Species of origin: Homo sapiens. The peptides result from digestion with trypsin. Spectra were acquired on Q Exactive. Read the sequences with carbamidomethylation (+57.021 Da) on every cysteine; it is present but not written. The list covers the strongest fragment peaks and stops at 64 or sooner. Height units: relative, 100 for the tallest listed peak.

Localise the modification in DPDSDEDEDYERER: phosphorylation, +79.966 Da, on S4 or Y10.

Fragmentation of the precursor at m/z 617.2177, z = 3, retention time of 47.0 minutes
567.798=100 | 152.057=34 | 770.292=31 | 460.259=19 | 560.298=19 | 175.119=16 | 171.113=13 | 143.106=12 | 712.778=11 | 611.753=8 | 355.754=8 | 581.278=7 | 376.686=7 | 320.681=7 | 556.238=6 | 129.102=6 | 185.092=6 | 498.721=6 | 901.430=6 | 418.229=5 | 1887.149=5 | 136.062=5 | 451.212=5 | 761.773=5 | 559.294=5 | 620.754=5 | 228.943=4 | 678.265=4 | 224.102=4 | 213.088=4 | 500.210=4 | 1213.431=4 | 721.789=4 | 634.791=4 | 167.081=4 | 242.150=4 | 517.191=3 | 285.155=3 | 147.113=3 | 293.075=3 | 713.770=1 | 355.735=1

The modified site is S4, giving DPDS[Phospho]DEDEDYERER. y5^2+ at 376.686, y7^2+ at 498.721 and y8^2+ at 556.238 can be matched with the modification on S4, but not with it on Y10.

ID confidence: high, 99%
Identified fragments:
- y1, 175.119
- y3, 460.259
- y5^2+, 376.686
- y7^2+, 498.721
- y8^2+, 556.238
- y9^2+, 620.754
- y10^2+, 678.265
- y11^2+, 761.773
- b2, 213.088
- y9-18^2+, 611.753
- y11-98^2+, 712.778
- y12-98^2+, 770.292
- a2, 185.092